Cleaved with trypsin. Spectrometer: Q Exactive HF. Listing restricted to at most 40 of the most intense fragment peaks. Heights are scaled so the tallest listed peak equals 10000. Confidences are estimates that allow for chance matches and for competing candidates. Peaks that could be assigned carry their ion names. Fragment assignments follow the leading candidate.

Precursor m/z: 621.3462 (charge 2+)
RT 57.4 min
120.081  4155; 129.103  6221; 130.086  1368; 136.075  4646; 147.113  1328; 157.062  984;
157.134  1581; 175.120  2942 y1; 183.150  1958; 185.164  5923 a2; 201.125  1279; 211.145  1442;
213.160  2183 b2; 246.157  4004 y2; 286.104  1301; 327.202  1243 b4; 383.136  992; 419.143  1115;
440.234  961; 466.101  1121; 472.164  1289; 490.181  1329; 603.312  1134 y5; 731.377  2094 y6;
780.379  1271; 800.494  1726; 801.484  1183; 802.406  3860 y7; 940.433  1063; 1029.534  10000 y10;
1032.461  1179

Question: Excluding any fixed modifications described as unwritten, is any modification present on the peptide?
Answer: No modification to report.

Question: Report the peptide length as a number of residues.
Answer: Number of residues: 12.

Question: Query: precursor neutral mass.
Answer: Computed: 1240.678 Da. Method: (m/z − 1.00728) × 2.

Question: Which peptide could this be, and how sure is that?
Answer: LVGGLAQEIDAR [99%]

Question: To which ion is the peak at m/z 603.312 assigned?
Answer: The identity of the m/z 603.312 peak is y5: the last 5 residues (EIDAR), charge 1+.

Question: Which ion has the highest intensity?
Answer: m/z 1029.534, ion y10, the last 10 residues (GGLAQEIDAR), charge 1+.

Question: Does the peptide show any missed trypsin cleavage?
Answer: There are none.

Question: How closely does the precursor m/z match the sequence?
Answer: The calculated m/z comes out at 621.3461, for an error of +0.2 ppm.